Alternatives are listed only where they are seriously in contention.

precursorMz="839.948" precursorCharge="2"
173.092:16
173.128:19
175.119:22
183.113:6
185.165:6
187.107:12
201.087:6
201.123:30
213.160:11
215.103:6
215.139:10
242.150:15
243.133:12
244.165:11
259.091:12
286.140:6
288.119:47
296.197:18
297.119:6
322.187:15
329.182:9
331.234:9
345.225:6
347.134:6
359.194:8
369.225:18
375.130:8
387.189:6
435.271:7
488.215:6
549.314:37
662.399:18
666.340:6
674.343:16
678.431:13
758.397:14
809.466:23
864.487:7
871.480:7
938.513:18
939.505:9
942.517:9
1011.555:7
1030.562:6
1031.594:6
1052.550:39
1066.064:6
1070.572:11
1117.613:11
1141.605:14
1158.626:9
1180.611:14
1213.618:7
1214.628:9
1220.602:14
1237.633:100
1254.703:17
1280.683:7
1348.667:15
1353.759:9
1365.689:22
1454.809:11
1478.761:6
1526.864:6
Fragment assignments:
175.119	y1 +R
322.187	y2 +F
435.271	y3 +L
549.314	y4 +N
662.399	y5 +I
809.466	y6 +F
938.513	y7 +E
1052.550	y8 +N
1180.611	y9 +Q
1237.633	y10 +G
1365.689	y11 +Q
201.123	b2 +IS
1220.602	y10-NH3
1348.667	y11-NH3
674.343	y11-H2O^2+
183.113	b2-H2O
296.197	b3-H2O
173.128	a2
242.150	int LQ
329.182	int SLQ
Peptide call: ISLQGQNEFINLFR
Confidence: near certain, 99%
Mods: none; Elemental formula: C76H119N21O22; Monoisotopic mass: 1677.8839 Da; Matched intensity: 51%; Backbone bonds with an ion: 12 of 13; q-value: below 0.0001; Source protein: DNA repair protein RecN (recN, O66834); Organism: Aquifex aeolicus; Measured neutral mass: 1677.881 Da

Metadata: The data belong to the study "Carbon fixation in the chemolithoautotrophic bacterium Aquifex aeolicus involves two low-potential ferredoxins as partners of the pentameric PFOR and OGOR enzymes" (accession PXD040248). Biological source: Aquifex aeolicus. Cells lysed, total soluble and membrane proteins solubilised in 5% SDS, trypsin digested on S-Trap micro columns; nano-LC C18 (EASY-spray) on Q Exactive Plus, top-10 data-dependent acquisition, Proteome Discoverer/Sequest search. Conditions of this sample: strain: VF5; material: cells; medium: SME mineral medium with thiosulfate under H2/CO2; time: late exponential phase; extract: total protein extract (5% SDS), S-Trap digestion. The protease used was trypsin. Fragmented using HCD.